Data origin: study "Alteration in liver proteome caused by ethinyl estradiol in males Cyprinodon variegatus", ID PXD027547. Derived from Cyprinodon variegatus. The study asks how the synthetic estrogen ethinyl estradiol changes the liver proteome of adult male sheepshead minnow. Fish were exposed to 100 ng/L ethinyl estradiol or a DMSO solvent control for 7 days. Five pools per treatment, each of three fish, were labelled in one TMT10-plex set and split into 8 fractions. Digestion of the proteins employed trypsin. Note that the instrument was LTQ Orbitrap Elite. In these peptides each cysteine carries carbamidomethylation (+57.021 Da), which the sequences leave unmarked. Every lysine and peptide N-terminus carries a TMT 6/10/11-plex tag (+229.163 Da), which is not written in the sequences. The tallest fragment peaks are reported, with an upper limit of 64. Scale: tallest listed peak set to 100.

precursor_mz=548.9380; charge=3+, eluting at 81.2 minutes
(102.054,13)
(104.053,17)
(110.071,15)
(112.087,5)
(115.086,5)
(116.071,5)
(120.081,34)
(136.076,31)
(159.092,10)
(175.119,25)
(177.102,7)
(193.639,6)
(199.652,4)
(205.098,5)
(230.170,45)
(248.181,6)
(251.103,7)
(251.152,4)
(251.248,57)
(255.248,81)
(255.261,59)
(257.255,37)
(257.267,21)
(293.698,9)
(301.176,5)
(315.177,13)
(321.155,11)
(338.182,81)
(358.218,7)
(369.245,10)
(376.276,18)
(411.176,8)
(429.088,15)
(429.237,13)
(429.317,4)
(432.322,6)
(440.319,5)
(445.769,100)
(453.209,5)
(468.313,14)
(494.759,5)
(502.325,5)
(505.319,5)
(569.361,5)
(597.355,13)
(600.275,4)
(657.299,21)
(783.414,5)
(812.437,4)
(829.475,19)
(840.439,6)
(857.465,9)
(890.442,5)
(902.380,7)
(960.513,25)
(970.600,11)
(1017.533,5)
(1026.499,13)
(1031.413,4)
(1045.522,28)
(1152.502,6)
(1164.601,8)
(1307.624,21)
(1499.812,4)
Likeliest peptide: RVEEGGMGFDYR (prob. 0.99)
Modified residues: only the fixed ones
Mass error: -0.4 ppm
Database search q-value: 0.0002
Neutral mass: 1643.792 Da
Residues the ladder does not order: V2-E3
Peak identities: 175.119 is y1, 338.182 is y2, 453.209 is y3, 600.275 is y4, 657.299 is y5, 902.380 is y8, 1031.413 is y9, 193.639 is b1++, 857.465 is b6, 429.237 is b6++, 494.759 is b7++, 1045.522 is b8, 1307.624 is b10, 321.155 is y2-NH3, 468.313 is b2-NH3, 597.355 is b3-NH3, 783.414 is b5-NH3, 840.439 is b6-NH3, 829.475 is a6, 1017.533 is a8, 102.054 is E immonium, 104.053 is M immonium, 112.087 is R-NH3 immonium, 120.081 is F immonium, 136.076 is Y immonium, 230.170 is cleaved tag